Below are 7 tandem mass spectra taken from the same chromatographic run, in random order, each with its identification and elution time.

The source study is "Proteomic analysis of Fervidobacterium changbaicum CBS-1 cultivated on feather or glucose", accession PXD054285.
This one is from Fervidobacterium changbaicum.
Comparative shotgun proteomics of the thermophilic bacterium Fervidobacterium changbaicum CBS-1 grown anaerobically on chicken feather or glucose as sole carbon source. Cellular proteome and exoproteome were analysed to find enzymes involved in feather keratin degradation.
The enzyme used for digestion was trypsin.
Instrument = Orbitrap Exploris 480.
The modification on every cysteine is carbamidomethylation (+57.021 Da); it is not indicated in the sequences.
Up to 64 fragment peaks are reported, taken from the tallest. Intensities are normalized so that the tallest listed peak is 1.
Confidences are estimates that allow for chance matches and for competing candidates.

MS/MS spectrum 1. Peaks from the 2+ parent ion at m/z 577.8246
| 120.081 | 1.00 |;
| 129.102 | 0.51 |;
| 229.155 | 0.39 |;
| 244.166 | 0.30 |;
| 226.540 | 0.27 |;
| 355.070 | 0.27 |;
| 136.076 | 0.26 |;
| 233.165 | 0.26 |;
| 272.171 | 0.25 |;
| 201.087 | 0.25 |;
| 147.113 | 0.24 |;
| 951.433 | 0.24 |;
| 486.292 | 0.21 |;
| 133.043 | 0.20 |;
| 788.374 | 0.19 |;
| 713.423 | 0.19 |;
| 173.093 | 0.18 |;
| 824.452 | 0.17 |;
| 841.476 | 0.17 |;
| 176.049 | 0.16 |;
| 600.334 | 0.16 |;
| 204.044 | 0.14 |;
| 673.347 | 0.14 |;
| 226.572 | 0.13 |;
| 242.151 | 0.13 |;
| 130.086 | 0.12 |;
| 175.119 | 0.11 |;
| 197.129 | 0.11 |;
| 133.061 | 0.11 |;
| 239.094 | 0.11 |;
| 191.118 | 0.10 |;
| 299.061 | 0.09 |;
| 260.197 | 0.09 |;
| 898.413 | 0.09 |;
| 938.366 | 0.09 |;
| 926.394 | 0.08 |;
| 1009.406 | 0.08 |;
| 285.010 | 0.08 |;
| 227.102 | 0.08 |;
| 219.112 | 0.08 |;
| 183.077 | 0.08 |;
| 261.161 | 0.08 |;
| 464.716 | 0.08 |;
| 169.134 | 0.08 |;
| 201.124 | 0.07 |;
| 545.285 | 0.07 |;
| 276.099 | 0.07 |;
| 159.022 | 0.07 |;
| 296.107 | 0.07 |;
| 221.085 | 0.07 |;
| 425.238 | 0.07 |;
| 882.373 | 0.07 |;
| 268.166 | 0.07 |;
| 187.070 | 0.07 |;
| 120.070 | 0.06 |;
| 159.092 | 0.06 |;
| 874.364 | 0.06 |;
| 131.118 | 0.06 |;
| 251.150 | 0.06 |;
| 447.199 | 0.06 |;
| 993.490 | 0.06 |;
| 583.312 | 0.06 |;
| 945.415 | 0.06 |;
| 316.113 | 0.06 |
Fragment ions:
147.113,y1 +K
260.197,y2 +I
486.292,y4 +PE
600.334,y5 +N
713.423,y6 +I
841.476,y7 +Q
201.087,b2 +EA
129.102,y1-18
130.086,y1-17
583.312,y5-17
824.452,y7-17
183.077,b2-18
173.093,a2
Suggested sequence: EAIQINPEIK (prob. 0.99)
Retention time: 51.5 min

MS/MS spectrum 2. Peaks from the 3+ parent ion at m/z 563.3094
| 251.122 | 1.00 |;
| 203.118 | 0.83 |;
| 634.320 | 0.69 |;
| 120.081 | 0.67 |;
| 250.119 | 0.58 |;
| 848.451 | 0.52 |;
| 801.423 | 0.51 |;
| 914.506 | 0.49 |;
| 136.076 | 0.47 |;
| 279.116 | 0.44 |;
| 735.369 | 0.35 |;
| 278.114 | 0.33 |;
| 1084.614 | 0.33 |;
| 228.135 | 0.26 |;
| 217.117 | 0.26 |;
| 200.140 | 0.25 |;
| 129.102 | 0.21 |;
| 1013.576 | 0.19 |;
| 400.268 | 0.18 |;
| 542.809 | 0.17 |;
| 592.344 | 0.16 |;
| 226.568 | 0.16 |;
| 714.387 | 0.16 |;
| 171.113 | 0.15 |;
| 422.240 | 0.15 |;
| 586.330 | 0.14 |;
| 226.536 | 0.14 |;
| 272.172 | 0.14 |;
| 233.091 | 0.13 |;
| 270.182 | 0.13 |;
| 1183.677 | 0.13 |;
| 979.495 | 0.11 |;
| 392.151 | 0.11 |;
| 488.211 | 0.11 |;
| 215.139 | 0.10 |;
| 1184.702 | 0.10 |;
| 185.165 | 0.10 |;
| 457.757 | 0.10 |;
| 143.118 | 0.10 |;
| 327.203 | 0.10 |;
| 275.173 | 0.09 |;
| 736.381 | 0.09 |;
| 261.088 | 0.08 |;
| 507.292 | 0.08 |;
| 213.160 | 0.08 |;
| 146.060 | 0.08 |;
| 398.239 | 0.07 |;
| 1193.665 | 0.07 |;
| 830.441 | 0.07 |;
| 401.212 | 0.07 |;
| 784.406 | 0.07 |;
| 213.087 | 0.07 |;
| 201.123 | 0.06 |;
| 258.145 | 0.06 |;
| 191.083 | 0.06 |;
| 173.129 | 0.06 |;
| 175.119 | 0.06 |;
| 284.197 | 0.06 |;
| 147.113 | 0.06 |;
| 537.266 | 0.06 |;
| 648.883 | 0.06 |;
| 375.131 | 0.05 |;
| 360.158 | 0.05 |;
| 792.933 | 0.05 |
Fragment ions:
175.119,y1 +R
272.172,y2 +P
400.268,y3 +K
586.330,y5 +AD
714.387,y6 +Q
801.423,y7 +S
401.212,y7^2+
914.506,y8 +I
457.757,y8^2+
1013.576,y9 +V
507.292,y9^2+
1084.614,y10 +A
542.809,y10^2+
1183.677,y11 +V
592.344,y11^2+
648.883,y12^2+ +I
278.114,b2 +NY
261.088,b2-17
375.131,b3-17
488.211,b4-17
250.119,a2
270.182,internal VAV
284.197,internal IVA
327.203,internal NIV
398.239,internal NIVA
136.076,imm Y
Suggested sequence: NYNIVAVISQADKPR (prob. 0.99)
Retention time: 71.0 min

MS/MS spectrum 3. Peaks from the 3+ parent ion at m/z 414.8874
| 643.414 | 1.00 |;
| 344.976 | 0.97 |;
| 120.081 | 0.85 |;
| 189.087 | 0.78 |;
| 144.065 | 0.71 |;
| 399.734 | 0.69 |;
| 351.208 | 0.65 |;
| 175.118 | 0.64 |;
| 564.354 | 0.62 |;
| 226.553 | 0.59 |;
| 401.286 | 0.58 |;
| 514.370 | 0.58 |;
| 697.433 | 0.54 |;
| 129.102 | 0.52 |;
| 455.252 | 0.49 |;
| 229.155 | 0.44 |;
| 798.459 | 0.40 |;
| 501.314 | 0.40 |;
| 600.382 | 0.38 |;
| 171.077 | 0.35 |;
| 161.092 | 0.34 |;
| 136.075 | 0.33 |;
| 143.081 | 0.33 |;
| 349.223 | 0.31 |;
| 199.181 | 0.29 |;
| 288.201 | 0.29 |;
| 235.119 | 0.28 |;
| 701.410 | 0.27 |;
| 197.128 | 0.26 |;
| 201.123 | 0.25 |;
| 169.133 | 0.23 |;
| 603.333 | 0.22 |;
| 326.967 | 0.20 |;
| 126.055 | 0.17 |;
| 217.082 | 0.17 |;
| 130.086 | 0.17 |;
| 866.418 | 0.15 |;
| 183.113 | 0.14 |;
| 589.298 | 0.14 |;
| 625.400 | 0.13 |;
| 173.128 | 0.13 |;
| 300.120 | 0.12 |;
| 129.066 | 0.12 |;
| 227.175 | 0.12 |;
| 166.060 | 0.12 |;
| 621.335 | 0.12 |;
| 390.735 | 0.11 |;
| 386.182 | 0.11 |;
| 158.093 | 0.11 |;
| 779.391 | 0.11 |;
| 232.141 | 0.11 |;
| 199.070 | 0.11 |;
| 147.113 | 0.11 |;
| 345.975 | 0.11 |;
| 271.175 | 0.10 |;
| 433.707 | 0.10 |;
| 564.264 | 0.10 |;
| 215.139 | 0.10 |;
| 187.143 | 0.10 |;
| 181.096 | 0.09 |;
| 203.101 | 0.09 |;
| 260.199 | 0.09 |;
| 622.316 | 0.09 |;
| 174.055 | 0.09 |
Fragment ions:
175.118,y1 +R
288.201,y2 +I
401.286,y3 +L
564.354,y4 +Y
701.410,y5 +H
351.208,y5^2+
798.459,y6 +P
399.734,y6^2+
217.082,b2 +DT
158.093,y1-17
271.175,y2-17
455.252,y7-18^2+
199.070,b2-18
189.087,a2
136.075,imm Y
Suggested sequence: DTVEPHYLIR (prob. 0.99)
Retention time: 44.6 min

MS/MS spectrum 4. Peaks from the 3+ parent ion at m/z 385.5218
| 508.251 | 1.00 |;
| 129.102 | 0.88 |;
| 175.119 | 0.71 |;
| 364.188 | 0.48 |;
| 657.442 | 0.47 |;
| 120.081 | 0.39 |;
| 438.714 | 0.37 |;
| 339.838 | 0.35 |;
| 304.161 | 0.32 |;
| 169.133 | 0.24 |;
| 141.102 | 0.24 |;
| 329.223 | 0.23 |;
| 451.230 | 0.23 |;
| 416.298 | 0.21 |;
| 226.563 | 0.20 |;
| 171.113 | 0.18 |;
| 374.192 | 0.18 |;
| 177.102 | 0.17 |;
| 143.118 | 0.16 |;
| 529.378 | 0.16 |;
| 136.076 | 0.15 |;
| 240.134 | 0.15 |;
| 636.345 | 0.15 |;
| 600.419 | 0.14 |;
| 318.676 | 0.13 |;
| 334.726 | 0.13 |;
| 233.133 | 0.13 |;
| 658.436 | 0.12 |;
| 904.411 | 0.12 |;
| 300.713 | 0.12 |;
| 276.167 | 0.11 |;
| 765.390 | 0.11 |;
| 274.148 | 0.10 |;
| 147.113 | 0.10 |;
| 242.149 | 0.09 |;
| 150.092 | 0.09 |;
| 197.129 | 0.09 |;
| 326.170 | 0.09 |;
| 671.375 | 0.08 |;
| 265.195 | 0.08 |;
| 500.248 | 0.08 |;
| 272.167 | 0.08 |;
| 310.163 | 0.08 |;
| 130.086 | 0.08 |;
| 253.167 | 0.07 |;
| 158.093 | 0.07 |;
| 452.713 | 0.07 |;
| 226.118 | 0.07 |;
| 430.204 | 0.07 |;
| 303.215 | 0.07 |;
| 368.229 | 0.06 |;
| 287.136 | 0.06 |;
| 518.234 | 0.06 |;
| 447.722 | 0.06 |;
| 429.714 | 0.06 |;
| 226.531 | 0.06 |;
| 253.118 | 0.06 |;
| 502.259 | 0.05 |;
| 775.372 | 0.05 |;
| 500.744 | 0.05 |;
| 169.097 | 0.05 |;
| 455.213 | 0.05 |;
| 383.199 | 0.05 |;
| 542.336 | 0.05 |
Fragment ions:
175.119,y1 +R
304.161,y2 +E
451.230,y3 +F
226.118,y3^2+
508.251,y4 +G
636.345,y5 +K
318.676,y5^2+
765.390,y6 +E
383.199,y6^2+
447.722,y7^2+ +E
158.093,y1-17
287.136,y2-17
310.163,y5-17^2+
374.192,y6-18^2+
438.714,y7-18^2+
197.129,b2-64
326.170,b3-64
455.213,b4-64
233.133,a2
364.188,prec-64^3+
120.081,imm F
Suggested sequence: M[Oxidation]LEEKGFER (prob. 0.99)
Retention time: 20.8 min

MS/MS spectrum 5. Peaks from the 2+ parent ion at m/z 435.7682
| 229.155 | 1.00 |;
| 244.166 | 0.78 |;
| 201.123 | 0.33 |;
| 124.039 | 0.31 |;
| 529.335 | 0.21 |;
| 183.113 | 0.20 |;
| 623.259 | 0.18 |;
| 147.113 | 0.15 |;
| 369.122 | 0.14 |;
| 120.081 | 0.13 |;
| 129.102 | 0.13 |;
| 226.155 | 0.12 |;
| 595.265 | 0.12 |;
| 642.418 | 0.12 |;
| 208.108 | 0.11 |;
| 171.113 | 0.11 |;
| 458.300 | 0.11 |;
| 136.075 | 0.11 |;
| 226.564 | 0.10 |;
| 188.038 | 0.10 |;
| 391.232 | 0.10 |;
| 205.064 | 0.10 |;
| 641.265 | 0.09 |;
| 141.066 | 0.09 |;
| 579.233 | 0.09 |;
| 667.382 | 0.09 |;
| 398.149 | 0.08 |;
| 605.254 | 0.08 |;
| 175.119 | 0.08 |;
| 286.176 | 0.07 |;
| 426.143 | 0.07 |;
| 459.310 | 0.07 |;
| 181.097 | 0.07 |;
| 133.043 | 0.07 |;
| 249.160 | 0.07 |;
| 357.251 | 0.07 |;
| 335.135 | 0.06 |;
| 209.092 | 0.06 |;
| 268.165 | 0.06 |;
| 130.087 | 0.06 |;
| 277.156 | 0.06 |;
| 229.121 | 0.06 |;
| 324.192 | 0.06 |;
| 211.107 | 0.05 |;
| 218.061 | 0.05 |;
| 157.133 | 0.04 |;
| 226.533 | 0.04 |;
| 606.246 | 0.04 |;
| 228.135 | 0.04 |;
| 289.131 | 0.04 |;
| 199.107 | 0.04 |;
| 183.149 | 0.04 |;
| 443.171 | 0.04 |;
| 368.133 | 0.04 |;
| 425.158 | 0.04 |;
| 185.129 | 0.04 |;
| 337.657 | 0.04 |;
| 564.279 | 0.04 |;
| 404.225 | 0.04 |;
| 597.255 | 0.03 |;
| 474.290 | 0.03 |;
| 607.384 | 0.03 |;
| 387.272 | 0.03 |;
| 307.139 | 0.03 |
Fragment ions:
147.113,y1 +K
244.166,y2 +P
357.251,y3 +L
458.300,y4 +T
529.335,y5 +A
642.418,y6 +L
229.121,b2 +EV
129.102,y1-18
130.087,y1-17
226.155,y2-18
211.107,b2-18
324.192,b3-18
201.123,a2
268.165,internal LAT-18
286.176,internal LAT
Suggested sequence: EVLATLPK (prob. 0.99)
Retention time: 45.6 min

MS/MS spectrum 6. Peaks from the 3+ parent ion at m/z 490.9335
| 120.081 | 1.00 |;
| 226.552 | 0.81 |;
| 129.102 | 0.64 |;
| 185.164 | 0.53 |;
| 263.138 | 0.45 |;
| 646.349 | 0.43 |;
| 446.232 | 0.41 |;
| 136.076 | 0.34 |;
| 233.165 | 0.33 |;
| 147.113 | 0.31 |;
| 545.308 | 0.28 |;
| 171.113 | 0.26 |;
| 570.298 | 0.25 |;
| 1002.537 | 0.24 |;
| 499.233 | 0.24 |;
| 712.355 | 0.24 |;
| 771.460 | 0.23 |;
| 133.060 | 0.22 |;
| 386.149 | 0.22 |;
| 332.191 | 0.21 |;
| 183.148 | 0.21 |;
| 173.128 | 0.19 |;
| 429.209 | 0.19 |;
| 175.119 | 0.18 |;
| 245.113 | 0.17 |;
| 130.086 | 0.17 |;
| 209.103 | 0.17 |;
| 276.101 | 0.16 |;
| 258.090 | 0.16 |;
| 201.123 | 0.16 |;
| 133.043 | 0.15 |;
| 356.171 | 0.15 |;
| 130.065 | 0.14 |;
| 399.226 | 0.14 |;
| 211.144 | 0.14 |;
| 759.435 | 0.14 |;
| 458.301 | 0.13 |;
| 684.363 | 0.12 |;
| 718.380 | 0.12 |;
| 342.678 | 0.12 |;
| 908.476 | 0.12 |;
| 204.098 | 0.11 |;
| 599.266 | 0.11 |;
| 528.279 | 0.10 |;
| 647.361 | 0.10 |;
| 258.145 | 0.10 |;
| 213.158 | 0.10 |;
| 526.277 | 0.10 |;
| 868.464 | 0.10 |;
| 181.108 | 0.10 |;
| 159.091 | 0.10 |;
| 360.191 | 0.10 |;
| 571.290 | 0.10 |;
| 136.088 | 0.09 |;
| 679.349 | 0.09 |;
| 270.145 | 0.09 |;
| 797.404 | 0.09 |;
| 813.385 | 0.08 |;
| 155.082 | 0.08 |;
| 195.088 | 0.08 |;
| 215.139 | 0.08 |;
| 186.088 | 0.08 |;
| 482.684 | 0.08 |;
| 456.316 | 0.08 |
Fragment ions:
147.113,y1 +K
446.232,y4 +NGQ
545.308,y5 +V
646.349,y6 +T
759.435,y7 +L
1002.537,y9 +GW
679.349,y12^2+ +FAH
332.191,b3 +IFA
526.277,b5 +HG
712.355,b6 +W
570.298,b10^2+
129.102,y1-18
130.086,y1-17
258.145,y2-17
429.209,y4-17
528.279,y5-17
908.476,b8-18
233.165,a2
684.363,a6
356.171,internal FAH
120.081,imm F
159.091,imm W
Suggested sequence: IFAHGWLTVNGQK (prob. 0.99)
Retention time: 57.4 min

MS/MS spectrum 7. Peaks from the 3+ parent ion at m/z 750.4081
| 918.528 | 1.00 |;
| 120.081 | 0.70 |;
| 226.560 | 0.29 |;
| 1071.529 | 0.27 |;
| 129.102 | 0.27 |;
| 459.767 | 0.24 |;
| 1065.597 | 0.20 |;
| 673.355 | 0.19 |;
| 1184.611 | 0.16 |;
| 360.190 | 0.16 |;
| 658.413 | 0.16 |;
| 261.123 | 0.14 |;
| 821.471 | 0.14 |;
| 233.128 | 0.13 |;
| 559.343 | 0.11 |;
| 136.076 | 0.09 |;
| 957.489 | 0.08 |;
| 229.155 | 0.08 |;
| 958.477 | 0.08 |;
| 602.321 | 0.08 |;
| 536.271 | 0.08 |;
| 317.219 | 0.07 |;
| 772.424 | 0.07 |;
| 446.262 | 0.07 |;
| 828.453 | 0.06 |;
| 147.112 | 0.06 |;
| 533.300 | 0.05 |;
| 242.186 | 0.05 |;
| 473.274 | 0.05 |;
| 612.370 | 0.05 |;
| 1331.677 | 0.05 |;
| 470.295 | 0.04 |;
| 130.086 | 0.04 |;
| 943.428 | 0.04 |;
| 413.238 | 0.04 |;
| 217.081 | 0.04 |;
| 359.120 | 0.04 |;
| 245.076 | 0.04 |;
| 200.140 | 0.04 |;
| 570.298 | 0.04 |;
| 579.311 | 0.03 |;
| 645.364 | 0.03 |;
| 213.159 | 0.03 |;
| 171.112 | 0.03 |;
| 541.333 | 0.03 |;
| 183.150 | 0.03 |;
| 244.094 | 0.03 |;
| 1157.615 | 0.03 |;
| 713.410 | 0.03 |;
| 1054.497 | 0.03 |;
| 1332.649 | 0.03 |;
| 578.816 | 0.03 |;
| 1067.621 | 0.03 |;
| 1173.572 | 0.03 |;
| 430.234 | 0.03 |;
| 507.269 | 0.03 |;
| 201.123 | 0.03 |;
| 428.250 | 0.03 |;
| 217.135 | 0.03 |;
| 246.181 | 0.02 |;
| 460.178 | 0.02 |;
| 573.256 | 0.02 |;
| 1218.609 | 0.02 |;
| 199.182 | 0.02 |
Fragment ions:
147.112,y1 +K
246.181,y2 +V
317.219,y3 +A
446.262,y4 +E
559.343,y5 +L
658.413,y6 +V
821.471,y7 +Y
918.528,y8 +P
459.767,y8^2+
1065.597,y9 +F
533.300,y9^2+
242.186,b2 +IK
470.295,b4 +EV
541.333,b5 +A
612.370,b6 +A
713.410,b7 +T
828.453,b8 +D
957.489,b9 +E
1071.529,b10 +N
536.271,b10^2+
1184.611,b11 +L
1331.677,b12 +F
129.102,y1-18
130.086,y1-17
229.155,y2-17
428.250,y4-18
1054.497,b10-17
958.477,b17-17^2+
171.112,internal VA
213.159,internal VL
217.081,internal TD
233.128,internal PY-28
244.094,internal EN
245.076,internal DE
261.123,internal PY
359.120,internal DEN
360.190,internal PYV
413.238,internal VLEA
473.274,internal PYVL
602.321,internal PYVLE
673.355,internal PYVLEA
120.081,imm F
136.076,imm Y
Suggested sequence: IKEVAATDENLFPYVLEAVK (prob. 0.99)
Retention time: 90.8 min